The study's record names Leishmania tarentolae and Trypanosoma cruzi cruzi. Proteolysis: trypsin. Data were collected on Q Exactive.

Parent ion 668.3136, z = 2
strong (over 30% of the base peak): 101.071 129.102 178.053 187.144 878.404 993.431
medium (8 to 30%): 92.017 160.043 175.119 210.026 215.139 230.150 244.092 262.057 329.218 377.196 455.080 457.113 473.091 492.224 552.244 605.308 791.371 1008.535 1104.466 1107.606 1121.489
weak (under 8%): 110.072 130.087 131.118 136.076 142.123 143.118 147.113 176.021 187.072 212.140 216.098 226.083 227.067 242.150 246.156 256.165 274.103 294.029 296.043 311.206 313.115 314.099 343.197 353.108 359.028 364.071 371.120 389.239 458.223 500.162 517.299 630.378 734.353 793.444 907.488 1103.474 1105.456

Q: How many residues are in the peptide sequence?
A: A total of 12 residues.

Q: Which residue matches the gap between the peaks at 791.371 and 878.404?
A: With a residue mass of 87.032, serine (S) matches the gap of 87.033.

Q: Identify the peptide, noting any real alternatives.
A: {"TLQDSGELDMAR": 0.99}

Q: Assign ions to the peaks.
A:
175.12 y1
246.16 y2
377.20 y3
492.22 y4
605.31 y5
734.35 y6
791.37 y7
878.40 y8
993.43 y9
1121.49 y10
215.14 b2
343.20 b3
458.22 b4
1103.47 y10-H2O
1104.47 y10-NH3
552.24 y10-H2O^2
187.14 a2
187.07 internal GE
216.10 internal QD-CO
242.15 internal LQ
244.09 internal QD
274.10 internal SGE
101.07 imm. Q